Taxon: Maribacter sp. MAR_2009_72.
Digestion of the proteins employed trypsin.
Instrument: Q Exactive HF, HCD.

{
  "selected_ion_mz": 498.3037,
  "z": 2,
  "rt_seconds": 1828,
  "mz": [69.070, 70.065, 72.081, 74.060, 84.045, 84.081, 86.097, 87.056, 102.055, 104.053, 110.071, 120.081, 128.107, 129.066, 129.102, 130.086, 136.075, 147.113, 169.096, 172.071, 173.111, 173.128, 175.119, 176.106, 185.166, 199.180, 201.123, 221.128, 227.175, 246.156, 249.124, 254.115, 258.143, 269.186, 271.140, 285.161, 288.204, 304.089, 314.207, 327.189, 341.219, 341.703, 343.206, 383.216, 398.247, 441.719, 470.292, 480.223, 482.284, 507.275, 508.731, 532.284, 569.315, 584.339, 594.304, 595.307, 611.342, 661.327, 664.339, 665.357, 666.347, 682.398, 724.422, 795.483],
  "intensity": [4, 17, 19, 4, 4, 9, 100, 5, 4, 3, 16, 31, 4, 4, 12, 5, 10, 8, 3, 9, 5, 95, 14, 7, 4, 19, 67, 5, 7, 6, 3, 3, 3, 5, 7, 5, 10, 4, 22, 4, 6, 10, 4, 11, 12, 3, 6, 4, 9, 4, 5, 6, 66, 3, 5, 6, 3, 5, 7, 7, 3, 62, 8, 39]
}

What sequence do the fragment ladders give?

The uncharged mass of the precursor at m/z 498.3037 (2+) is 994.593 Da.

y series from the C-terminal end, starting value H2O + H+ (19.018):
y1 175.119: +156.101 = R
y2 246.156: +71.037 = A
y3 383.216: +137.060 = H
y4 482.284: +99.068 = V
y5 569.315: +87.031 = S
y6 682.398: +113.083 = L/I
y7 795.483: +113.085 = L/I
Gap from the last y ion to MH+: 200.12 = a gap that may be L/I + S, or T + V (this step gives no order)

b fragments, read from the N-terminus, starting with one proton (1.007):
b2 201.123: +200.116 = a gap that may be L/I + S, or T + V (this step gives no order)
b3 314.207: +113.084 = L/I

That gives [200.116 Da]LLSVHAR; these steps do not settle the rest. Mass does not tell L from I, so L stands for either.

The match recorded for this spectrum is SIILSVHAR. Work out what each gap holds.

200.116 = SI (calculated 200.116)
Whole peptide: calculated 994.592 Da, measured 994.593.

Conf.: 0.99
Annotated peaks:
  175.119 y1
  246.156 y2
  383.216 y3
  482.284 y4
  569.315 y5
  285.161 y5 2+
  682.398 y6
  341.703 y6 2+
  795.483 y7
  398.247 y7 2+
  201.123 b2
  314.207 b3
  173.128 a2
  199.180 int. II-CO
  227.175 int. II
  72.081 imm(V)
  86.097 imm(L/I)
  110.071 imm(H)